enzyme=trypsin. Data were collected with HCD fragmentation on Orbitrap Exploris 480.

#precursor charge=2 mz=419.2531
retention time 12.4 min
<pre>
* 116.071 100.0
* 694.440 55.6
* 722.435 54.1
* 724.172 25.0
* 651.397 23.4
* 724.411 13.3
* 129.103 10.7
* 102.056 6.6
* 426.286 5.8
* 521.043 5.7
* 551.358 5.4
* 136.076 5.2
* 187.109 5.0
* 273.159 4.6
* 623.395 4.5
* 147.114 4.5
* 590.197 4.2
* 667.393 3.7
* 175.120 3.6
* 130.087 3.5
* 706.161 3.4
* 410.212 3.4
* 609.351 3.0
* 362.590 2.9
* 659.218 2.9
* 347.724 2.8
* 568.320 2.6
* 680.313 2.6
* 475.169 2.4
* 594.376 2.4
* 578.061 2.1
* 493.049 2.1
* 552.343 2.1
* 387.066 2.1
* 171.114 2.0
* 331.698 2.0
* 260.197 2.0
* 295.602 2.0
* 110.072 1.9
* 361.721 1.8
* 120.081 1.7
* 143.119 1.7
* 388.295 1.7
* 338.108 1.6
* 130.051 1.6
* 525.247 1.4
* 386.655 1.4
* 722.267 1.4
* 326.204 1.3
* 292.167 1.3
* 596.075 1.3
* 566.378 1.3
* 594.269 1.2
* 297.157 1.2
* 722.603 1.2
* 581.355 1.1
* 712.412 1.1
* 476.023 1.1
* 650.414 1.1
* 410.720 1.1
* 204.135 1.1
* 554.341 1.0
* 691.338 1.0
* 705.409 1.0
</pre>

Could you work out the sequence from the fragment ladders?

The neutral mass is 836.492 Da for the 2+ precursor at m/z 419.2531.

For the y series, read from the C-terminus and start from water plus a proton (19.018):
y1 116.071: +97.053 = P
y2 187.109: +71.038 = A
y ion 568.320: +381.211 = a gap, not read here
y ion 667.393: +99.073 = V
y ion 724.411: +57.018 = G
Delta (MH+ - last y): 113.09 = L/I

b ladder, read from the N-terminal end, beginning with a proton (1.007):
b2 171.114: +170.107 = a gap that fits A + V, or G + L/I (order open)
b4 426.286: +255.172 = a gap that fits R + V (order open)
b6 594.376: +168.090 = a gap that fits A + P (order open)
b7 651.397: +57.021 = G
b8 722.435: +71.038 = A
Mass difference, last b ion to MH+ minus H2O: 97.05 = P

b 426.286 plus y 568.320 differs from the neutral mass plus two protons by 156.10 = R

These steps get as far as LGVR[gap 168.090]GAP, leaving the gaps open. Each L may be isoleucine.

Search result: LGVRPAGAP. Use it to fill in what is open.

168.090: PA, 168.090 by calculation
Peptide mass: 836.487 Da (calculated).

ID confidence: almost certain
Matched peaks: y1 (116.071); y2 (187.109); y6 (568.320); y7 (667.393); y8 (724.411); b2 (171.114); b4 (426.286); b6 (594.376); b7 (651.397); b7++ (326.204); b8 (722.435); b8++ (361.721); y4-H2O (297.157); b8-NH3 (705.409); a2 (143.119); a6 (566.378); a8 (694.440)